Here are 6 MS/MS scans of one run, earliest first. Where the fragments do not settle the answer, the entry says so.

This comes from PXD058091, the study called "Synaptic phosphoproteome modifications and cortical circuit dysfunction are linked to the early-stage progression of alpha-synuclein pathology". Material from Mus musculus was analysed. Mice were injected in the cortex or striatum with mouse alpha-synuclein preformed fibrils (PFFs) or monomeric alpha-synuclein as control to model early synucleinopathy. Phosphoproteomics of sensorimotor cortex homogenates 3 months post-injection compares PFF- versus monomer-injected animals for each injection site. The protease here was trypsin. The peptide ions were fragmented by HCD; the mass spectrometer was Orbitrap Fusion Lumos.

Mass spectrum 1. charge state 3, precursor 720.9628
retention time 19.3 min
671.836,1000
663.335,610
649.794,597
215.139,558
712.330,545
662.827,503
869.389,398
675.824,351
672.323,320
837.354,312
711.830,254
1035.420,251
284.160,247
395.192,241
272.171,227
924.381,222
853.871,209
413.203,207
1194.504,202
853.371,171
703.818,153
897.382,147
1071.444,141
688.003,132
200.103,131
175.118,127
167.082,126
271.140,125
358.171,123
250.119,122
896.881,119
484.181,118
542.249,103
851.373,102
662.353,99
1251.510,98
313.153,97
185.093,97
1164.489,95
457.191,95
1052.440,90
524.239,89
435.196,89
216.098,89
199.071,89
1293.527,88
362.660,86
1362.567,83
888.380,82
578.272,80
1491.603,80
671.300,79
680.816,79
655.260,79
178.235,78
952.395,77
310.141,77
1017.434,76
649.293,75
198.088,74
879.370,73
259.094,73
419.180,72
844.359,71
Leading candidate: AAQSPQQHSSGDPTEEES[Phospho]PV, likely or AAQSPQQHSSGDPT[Phospho]EEESPV, unlikely
The peaks do not settle the modification site.
Peak identities, assuming the first:
671.836,1000 "?"
663.335,610 "?"
649.794,597 "?"
215.139,558 "y2"
712.330,545 "?"
662.827,503 "?"
869.389,398 "y8-H3PO4"
675.824,351 "?"
672.323,320 "?"
837.354,312 "?"
711.830,254 "?"
1035.420,251 "?"
284.160,247 "y3-H3PO4"
395.192,241 "?"
272.171,227 "?"
924.381,222 "?"
853.871,209 "y16-H3PO4²⁺+i"
413.203,207 "y4-H3PO4"
1194.504,202 "b12"
853.371,171 "y16-H3PO4²⁺"
703.818,153 "?"
897.382,147 "y17-H3PO4²⁺+i"
1071.444,141 "?"
688.003,132 "?"
200.103,131 "?"
175.118,127 "?"
167.082,126 "?"
271.140,125 "b3"
358.171,123 "b4"
250.119,122 "?"
896.881,119 "y17-H3PO4²⁺"
484.181,118 "?"
542.249,103 "y5-H3PO4"
851.373,102 "?"
662.353,99 "?"
1251.510,98 "?"
313.153,97 "?"
185.093,97 "?"
1164.489,95 "?"
457.191,95 "?"
1052.440,90 "?"
524.239,89 "?"
435.196,89 "?"
216.098,89 "?"
199.071,89 "?"
1293.527,88 "?"
362.660,86 "?"
1362.567,83 "?"
888.380,82 "?"
578.272,80 "?"
1491.603,80 "?"
671.300,79 "y6-H3PO4"
680.816,79 "?"
655.260,79 "?"
178.235,78 "?"
952.395,77 "?"
310.141,77 "?"
1017.434,76 "?"
649.293,75 "?"
198.088,74 "?"
879.370,73 "?"
259.094,73 "?"
419.180,72 "?"
844.359,71 "?"

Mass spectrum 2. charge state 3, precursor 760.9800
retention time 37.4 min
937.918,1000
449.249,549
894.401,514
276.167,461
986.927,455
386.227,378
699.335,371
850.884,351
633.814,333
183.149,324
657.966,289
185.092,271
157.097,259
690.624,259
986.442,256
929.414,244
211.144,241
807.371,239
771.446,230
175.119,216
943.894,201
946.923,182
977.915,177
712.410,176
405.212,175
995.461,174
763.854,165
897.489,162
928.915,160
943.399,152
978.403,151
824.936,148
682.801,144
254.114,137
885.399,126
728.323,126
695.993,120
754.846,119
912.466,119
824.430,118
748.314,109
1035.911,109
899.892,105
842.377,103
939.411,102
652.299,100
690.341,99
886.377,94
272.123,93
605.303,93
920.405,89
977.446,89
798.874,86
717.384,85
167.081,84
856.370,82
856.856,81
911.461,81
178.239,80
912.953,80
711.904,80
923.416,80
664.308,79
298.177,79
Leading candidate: LPSSSSEMGS[Phospho]QDGS[Phospho]PLRETR, confident
Elemental formula: C84H143N27O41P2S | Precursor mass error: +2.2 ppm | Source protein: Glutathione hydrolase 7 (Ggt7, Q99JP7) | Residues the ladder does not order: L1-P2, S4-D12, G13-S14, P15-R17
Peak identities:
937.918,1000 "?"
449.249,549 "y8-H3PO4²⁺"
894.401,514 "?"
276.167,461 "y2"
986.927,455 "?"
386.227,378 "y6²⁺"
699.335,371 "?"
850.884,351 "?"
633.814,333 "?"
183.149,324 "a2"
657.966,289 "?"
185.092,271 "?"
157.097,259 "?"
690.624,259 "?"
986.442,256 "?"
929.414,244 "?"
211.144,241 "b2"
807.371,239 "?"
771.446,230 "y6"
175.119,216 "y1"
943.894,201 "?"
946.923,182 "?"
977.915,177 "?"
712.410,176 "?"
405.212,175 "y3"
995.461,174 "y8"
763.854,165 "?"
897.489,162 "y8-H3PO4"
928.915,160 "?"
943.399,152 "?"
978.403,151 "?"
824.936,148 "?"
682.801,144 "y12-H3PO4²⁺"
254.114,137 "PSS-H2O internal"
885.399,126 "?"
728.323,126 "precursor-H3PO4³⁺"
695.993,120 "?"
754.846,119 "?"
912.466,119 "?"
824.430,118 "?"
748.314,109 "y13-H3PO4²⁺"
1035.911,109 "?"
899.892,105 "?"
842.377,103 "?"
939.411,102 "?"
652.299,100 "?"
690.341,99 "?"
886.377,94 "?"
272.123,93 "PSS internal"
605.303,93 "?"
920.405,89 "?"
977.446,89 "y8-H2O"
798.874,86 "?"
717.384,85 "?"
167.081,84 "?"
856.370,82 "?"
856.856,81 "?"
911.461,81 "?"
178.239,80 "?"
912.953,80 "?"
711.904,80 "?"
923.416,80 "?"
664.308,79 "?"
298.177,79 "b3"

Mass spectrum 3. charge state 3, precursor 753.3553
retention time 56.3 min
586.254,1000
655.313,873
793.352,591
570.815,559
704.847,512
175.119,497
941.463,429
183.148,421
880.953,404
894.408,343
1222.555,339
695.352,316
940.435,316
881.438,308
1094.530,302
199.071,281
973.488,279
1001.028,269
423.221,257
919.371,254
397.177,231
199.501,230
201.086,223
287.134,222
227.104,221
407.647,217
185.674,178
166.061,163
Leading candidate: S[Phospho]KSDPSQLIQSLTPHSC[Carbamidomethyl]HR, possible or SKS[Phospho]DPSQLIQSLTPHSC[Carbamidomethyl]HR, unlikely
The peaks do not settle the modification site.
Source protein: Tumor necrosis factor alpha-induced protein 3 (Tnfaip3, Q60769)
Peak identities, assuming the first:
586.254,1000 "?"
655.313,873 "?"
793.352,591 "y6"
570.815,559 "?"
704.847,512 "?"
175.119,497 "y1"
941.463,429 "?"
183.148,421 "?"
880.953,404 "y15²⁺"
894.408,343 "y7"
1222.555,339 "y10"
695.352,316 "?"
940.435,316 "?"
881.438,308 "?"
1094.530,302 "y9"
199.071,281 "?"
973.488,279 "?"
1001.028,269 "?"
423.221,257 "?"
919.371,254 "?"
397.177,231 "y6²⁺"
199.501,230 "?"
201.086,223 "?"
287.134,222 "?"
227.104,221 "?"
407.647,217 "?"
185.674,178 "?"
166.061,163 "?"

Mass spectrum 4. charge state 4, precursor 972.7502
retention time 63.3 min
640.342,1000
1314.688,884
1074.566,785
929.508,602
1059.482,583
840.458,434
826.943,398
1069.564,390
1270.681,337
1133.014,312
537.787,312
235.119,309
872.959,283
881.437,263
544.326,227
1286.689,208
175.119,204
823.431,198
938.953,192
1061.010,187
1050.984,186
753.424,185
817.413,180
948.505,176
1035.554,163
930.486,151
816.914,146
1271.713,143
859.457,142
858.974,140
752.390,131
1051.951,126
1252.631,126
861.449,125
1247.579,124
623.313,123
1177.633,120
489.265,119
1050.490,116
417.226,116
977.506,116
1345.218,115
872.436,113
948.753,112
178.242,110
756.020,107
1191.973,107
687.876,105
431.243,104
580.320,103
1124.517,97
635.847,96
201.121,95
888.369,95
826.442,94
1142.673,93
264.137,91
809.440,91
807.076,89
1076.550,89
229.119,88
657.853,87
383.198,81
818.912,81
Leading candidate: GDGLVAPRPGSVAHPPHVIPNS[Phospho]PPSTPVPHSLPPSPSR, probable
Elemental formula: C170H268N51O52P | Precursor mass error: +2.2 ppm | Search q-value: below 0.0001 | Residues the ladder does not order: G1-A13, P15-H17, P20-S22, P23-T26, P27-V28, P33-S37
Peak identities:
640.342,1000 "y6"
1314.688,884 "b14"
1074.566,785 "y10"
929.508,602 "b19²⁺"
1059.482,583 "?"
840.458,434 "y8"
826.943,398 "y16²⁺"
1069.564,390 "b22-H3PO4²⁺"
1270.681,337 "y12"
1133.014,312 "?"
537.787,312 "y10²⁺"
235.119,309 "HP internal"
872.959,283 "b18²⁺"
881.437,263 "?"
544.326,227 "PPHVI internal"
1286.689,208 "a14"
175.119,204 "y1"
823.431,198 "b17²⁺"
938.953,192 "?"
1061.010,187 "?"
1050.984,186 "?"
753.424,185 "y7"
817.413,180 "?"
948.505,176 "?"
1035.554,163 "?"
930.486,151 "?"
816.914,146 "?"
1271.713,143 "?"
859.457,142 "?"
858.974,140 "?"
752.390,131 "?"
1051.951,126 "?"
1252.631,126 "?"
861.449,125 "y17-H3PO4²⁺"
1247.579,124 "?"
623.313,123 "y6-NH3"
1177.633,120 "b13"
489.265,119 "y9²⁺"
1050.490,116 "?"
417.226,116 "?"
977.506,116 "y9"
1345.218,115 "?"
872.436,113 "?"
948.753,112 "?"
178.242,110 "?"
756.020,107 "?"
1191.973,107 "?"
687.876,105 "?"
431.243,104 "PPHV internal"
580.320,103 "b13-H2O²⁺"
1124.517,97 "?"
635.847,96 "y12²⁺"
201.121,95 "?"
888.369,95 "?"
826.442,94 "?"
1142.673,93 "?"
264.137,91 "?"
809.440,91 "?"
807.076,89 "?"
1076.550,89 "?"
229.119,88 "?"
657.853,87 "b14²⁺"
383.198,81 "?"
818.912,81 "?"

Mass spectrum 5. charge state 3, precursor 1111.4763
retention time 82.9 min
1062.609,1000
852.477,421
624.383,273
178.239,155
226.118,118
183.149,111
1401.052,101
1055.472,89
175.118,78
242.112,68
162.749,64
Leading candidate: QRGS[Phospho]WDSQQDGSGYES[Phospho]DGAVPLPMPGPVVR, unlikely or QRGSWDS[Phospho]QQDGSGYES[Phospho]DGAVPLPMPGPVVR, unlikely or QRGS[Phospho]WDSQQDGS[Phospho]GYESDGAVPLPMPGPVVR, unlikely or QRGSWDS[Phospho]QQDGS[Phospho]GYESDGAVPLPMPGPVVR, unlikely
The peaks do not settle the modification site.
Peak identities, assuming the first:
1062.609,1000 "y10"
852.477,421 "y8"
624.383,273 "y6"
178.239,155 "?"
226.118,118 "?"
183.149,111 "?"
1401.052,101 "?"
1055.472,89 "b9-H3PO4"
175.118,78 "y1"
242.112,68 "?"
162.749,64 "?"

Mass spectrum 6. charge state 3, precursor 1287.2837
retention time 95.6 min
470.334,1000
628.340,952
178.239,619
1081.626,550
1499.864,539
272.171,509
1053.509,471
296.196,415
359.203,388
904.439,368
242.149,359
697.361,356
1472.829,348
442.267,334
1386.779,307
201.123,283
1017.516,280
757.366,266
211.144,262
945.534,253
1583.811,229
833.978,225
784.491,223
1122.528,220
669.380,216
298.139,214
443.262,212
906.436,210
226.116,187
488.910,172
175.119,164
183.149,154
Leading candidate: LSLQLPILHHAYLPSIGGVDASC[Carbamidomethyl]VS[Phospho]PC[Carbamidomethyl]VS[Phospho]PTASPR, likely or LSLQLPILHHAYLPSIGGVDAS[Phospho]C[Carbamidomethyl]VSPC[Carbamidomethyl]VS[Phospho]PTASPR, unlikely or LSLQLPILHHAYLPS[Phospho]IGGVDASC[Carbamidomethyl]VSPC[Carbamidomethyl]VS[Phospho]PTASPR, unlikely
The peaks do not settle the modification site.
Source protein: Gamma-aminobutyric acid type B receptor subunit 2 (Gabbr2, Q80T41)
Peak identities, assuming the first:
470.334,1000 "?"
628.340,952 "y6"
178.239,619 "?"
1081.626,550 "?"
1499.864,539 "b13"
272.171,509 "y2"
1053.509,471 "y10-H3PO4"
296.196,415 "b3-H2O"
359.203,388 "y3"
904.439,368 "?"
242.149,359 "LQ internal"
697.361,356 "y7-H3PO4"
1472.829,348 "?"
442.267,334 "b4"
1386.779,307 "b12"
201.123,283 "b2"
1017.516,280 "?"
757.366,266 "?"
211.144,262 "LP internal"
945.534,253 "?"
1583.811,229 "?"
833.978,225 "?"
784.491,223 "?"
1122.528,220 "?"
669.380,216 "PILHHA internal"
298.139,214 "?"
443.262,212 "?"
906.436,210 "?"
226.116,187 "?"
488.910,172 "?"
175.119,164 "y1"
183.149,154 "LP-CO internal"